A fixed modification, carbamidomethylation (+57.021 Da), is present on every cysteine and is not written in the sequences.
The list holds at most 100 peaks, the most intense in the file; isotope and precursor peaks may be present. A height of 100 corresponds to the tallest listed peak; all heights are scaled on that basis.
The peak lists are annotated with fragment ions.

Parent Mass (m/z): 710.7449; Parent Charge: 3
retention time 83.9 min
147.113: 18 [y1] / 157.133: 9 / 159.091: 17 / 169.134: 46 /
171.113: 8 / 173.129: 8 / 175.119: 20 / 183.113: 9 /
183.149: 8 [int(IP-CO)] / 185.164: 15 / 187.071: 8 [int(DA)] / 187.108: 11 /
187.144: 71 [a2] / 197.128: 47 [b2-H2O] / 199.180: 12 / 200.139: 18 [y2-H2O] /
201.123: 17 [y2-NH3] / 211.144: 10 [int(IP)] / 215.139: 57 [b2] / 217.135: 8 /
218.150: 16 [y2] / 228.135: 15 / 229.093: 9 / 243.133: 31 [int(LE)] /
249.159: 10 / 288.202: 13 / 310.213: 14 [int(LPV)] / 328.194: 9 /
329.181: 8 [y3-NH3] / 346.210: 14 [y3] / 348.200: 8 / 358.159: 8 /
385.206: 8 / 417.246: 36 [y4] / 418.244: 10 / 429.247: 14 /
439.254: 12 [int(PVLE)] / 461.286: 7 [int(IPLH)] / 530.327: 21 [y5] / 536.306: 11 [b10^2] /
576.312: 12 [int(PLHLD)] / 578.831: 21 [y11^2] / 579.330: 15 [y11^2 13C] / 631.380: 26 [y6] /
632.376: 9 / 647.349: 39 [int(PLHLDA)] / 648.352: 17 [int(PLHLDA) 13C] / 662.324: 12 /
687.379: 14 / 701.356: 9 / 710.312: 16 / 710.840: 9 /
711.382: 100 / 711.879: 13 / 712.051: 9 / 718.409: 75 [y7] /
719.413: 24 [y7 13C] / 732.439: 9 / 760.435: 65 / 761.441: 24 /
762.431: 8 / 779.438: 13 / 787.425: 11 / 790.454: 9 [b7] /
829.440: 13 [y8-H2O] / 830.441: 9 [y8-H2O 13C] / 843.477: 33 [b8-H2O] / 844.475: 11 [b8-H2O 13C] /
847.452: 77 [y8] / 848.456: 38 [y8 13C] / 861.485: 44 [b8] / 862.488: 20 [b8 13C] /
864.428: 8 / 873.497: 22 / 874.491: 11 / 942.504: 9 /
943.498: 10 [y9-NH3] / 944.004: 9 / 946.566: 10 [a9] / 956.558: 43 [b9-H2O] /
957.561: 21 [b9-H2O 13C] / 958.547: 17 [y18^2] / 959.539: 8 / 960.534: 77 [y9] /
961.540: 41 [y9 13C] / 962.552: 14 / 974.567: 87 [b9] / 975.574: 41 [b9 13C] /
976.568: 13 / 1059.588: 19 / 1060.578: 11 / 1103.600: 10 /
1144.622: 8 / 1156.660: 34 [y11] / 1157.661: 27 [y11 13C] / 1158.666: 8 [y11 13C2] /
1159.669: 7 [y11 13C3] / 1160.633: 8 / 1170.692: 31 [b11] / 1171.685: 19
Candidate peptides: {"TIPLHLDALPVLESTLAQAK": "99%"}
Mods: none; Calculated monoisotopic mass: 2129.2096 Da; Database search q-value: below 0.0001

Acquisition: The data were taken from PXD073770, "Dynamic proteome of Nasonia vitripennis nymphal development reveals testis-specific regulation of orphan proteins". The sample originates from Nasonia vitripennis. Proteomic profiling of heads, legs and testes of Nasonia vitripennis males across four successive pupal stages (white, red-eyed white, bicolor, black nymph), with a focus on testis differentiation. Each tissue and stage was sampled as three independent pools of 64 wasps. Protease used: trypsin. The instrument in this experiment was Q Exactive HF.